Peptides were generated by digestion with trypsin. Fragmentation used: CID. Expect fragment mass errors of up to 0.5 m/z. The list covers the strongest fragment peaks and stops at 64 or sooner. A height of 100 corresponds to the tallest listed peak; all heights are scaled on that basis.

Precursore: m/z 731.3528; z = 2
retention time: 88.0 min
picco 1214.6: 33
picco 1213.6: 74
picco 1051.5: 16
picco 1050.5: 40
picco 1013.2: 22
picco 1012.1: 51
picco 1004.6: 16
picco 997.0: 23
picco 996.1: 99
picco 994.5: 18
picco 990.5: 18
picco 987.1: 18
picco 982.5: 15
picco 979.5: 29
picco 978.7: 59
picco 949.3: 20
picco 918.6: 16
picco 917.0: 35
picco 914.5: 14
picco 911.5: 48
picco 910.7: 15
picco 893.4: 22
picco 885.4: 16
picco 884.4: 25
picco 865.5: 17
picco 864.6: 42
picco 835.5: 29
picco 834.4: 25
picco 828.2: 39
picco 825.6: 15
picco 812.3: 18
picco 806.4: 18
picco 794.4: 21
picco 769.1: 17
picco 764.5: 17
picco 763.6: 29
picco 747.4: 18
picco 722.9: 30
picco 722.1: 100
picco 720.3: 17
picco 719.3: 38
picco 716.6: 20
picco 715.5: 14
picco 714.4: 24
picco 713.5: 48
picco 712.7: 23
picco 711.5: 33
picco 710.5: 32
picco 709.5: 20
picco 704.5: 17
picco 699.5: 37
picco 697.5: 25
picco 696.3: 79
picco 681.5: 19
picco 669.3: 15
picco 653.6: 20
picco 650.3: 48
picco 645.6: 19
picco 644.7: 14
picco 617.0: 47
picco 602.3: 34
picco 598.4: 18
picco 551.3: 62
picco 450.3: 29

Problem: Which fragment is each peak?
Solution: 450.3 (y4); 551.3 (y5 +T); 650.3 (y6 +V); 763.6 (y7 +L); 864.6 (y8 +T); 1050.5 (y10 +GE); 1213.6 (y11 +Y); 812.3 (b7); 911.5 (b8 +V); 794.4 (b7-H2O); 893.4 (b8-H2O); 994.5 (b9-H2O); 598.4 (b5 or y11-H2O 2+); 722.1 (precursor-H2O 2+); 764.5 (y7 isotope); 865.5 (y8 isotope); 1214.6 (y11 isotope)

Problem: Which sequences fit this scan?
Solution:
* TM(ox)YGETLVTGFAR - confident

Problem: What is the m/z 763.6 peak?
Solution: m/z 763.6, ion y7, the last 7 residues (LVTGFAR), charge 1+.

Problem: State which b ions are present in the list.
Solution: b7 and b8.